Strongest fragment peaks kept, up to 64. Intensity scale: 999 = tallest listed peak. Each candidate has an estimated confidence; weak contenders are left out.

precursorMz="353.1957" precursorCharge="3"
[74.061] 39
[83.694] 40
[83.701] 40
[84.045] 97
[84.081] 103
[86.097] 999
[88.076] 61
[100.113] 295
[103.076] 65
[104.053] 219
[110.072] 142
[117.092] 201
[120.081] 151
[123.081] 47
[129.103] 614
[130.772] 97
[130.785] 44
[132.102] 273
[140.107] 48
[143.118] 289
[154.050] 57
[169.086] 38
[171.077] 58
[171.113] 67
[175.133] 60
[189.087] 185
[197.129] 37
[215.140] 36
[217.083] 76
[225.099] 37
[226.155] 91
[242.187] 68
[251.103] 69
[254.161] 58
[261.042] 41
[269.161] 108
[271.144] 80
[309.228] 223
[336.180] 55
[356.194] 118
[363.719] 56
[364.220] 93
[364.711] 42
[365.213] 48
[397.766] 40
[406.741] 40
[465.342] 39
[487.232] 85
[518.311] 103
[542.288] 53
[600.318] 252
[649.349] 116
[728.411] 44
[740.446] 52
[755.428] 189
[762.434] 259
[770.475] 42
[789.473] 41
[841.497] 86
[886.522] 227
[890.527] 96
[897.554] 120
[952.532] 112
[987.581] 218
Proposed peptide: SELKIMSHL, 99%
Modifications: none | Mass error: +1.4 ppm | Backbone bonds with an ion: 7 of 8 | Stretches of unproven order: S1-E2
Ion assignments:
Imm-E-H2O 84.045
Imm-K-NH3 84.081
Imm-L/I 86.097
Imm-M 104.053
Imm-H 110.072
y1 132.102
a2 189.087
b2 217.083
y2 269.161
y3 356.194
y6++ 364.711
y4 487.232
y5 600.318
y6 728.411
y7 841.497
y8-H2O 952.532

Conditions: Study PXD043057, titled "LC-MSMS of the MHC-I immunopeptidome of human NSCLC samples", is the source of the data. Derived from Homo sapiens. Protease digestion: not performed. The peptides were measured on orbitrap.